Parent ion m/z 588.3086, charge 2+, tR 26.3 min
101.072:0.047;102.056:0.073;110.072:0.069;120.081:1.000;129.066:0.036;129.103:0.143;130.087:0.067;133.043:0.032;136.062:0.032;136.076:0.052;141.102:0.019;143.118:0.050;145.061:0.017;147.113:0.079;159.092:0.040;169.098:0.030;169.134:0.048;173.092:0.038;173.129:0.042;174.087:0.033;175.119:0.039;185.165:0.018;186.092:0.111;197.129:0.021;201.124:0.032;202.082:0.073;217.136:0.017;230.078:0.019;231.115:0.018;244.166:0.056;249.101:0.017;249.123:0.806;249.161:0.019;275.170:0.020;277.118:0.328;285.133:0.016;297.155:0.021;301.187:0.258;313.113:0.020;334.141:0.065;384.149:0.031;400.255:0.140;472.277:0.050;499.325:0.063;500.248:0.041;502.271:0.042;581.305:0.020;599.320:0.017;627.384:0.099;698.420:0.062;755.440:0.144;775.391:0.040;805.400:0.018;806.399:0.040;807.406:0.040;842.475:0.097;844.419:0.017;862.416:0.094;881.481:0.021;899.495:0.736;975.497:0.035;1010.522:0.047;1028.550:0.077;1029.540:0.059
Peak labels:
  120.081 immonium F
  249.123 a2
  899.495 y10
  277.118 b2
  301.187 y3
  755.440 y8
  129.103 y1-H2O
  400.255 y4
  627.384 y6
  842.475 y9
  147.113 y1
  1028.550 y11
  102.056 immonium E
  202.082 internal GSG
  130.087 y1-NH3
  334.141 b3
  499.325 y5
  698.420 y7
  244.166 y2
  101.072 immonium Q
  1010.522 y11-H2O
  129.066 internal GA
  881.481 y10-H2O
  145.061 internal GS
Ranked matches: {"FEGSGAQVVGPK": "firm"}
Modifications: none; Chemical formula: C52H82N14O17; Error: +3.7 ppm; Cleavages seen: 11 of 11; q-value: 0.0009; Observed mass: 1174.603 Da; Specificity: one end was not made by the enzyme; Order not shown by the fragments: none

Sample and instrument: The study's record names Homo sapiens and Mus musculus. Recorded for this sample: strain: AsPC-1 (pancreatic cancer cell line); material: exosomes from cell culture supernatant; extract: sequential ultracentrifugation, tryptic digest. Protein cleavage by trypsin. Fragmentation used: HCD.